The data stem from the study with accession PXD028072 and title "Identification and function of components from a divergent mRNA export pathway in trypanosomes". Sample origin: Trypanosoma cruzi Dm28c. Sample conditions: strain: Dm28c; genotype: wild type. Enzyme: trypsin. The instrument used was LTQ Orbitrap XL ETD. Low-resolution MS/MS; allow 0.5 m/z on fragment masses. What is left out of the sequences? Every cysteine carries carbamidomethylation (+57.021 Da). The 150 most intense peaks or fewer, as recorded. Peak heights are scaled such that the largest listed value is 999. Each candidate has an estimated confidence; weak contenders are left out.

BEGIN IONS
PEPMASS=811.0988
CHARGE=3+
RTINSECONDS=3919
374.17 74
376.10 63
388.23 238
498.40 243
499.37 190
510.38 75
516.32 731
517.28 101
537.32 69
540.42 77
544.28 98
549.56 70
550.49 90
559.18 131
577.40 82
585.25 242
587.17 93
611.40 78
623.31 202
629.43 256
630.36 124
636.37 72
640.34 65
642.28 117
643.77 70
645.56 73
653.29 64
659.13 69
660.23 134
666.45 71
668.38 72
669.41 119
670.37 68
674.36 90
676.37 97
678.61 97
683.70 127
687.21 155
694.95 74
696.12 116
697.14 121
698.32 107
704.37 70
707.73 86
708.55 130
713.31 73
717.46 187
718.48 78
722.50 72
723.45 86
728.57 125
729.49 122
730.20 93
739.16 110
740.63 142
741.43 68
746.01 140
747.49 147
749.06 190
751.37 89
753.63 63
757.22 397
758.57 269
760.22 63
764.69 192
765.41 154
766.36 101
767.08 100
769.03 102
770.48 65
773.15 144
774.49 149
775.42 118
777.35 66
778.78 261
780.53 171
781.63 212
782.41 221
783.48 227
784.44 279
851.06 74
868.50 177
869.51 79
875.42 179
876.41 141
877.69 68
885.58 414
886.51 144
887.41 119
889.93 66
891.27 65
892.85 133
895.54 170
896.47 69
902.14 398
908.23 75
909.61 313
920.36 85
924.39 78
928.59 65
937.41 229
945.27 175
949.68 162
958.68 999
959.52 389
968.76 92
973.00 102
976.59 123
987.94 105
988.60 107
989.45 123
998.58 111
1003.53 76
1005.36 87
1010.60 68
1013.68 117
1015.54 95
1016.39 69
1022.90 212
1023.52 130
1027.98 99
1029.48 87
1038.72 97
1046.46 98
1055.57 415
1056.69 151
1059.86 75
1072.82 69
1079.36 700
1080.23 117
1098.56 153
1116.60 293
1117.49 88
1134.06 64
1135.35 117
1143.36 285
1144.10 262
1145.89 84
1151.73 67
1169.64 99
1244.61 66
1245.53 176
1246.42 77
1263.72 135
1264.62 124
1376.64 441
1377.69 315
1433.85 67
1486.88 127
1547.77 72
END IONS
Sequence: AAADETQISQTFIGLQQLQLQK
Match probability: 99%
Calculated mass: 2430.2755 Da
Precursor mass error: -0.4 ppm
Cleavages seen: 13 of 21
Protein's organism: Trypanosoma cruzi
Peak annotations: {"388.23": "y3+", "516.32": "y4+", "629.43": "y5+", "885.58": "y7+", "998.58": "y8+", "1055.57": "y9+", "773.15": "y13++", "559.18": "b6+", "687.21": "b7+", "1015.54": "b10+", "1116.60": "b11+", "1376.64": "b13+", "717.46": "b14++", "902.14": "b17++", "958.68": "b18++", "1079.36": "b20++", "1143.36": "b21++", "611.40": "y5-H2O+", "868.50": "y7-NH3+", "1151.73": "y10-NH3+", "1245.53": "b12-H2O+", "1134.06": "b21-H2O++", "517.28": "y4+ 13C", "630.36": "y5+ 13C", "869.51": "y7-NH3+ 13C", "886.51": "y7+ 13C", "1016.39": "b10+ 13C", "1056.69": "y9+ 13C", "1117.49": "b11+ 13C", "1246.42": "b12-H2O+ 13C", "1377.69": "b13+ 13C"}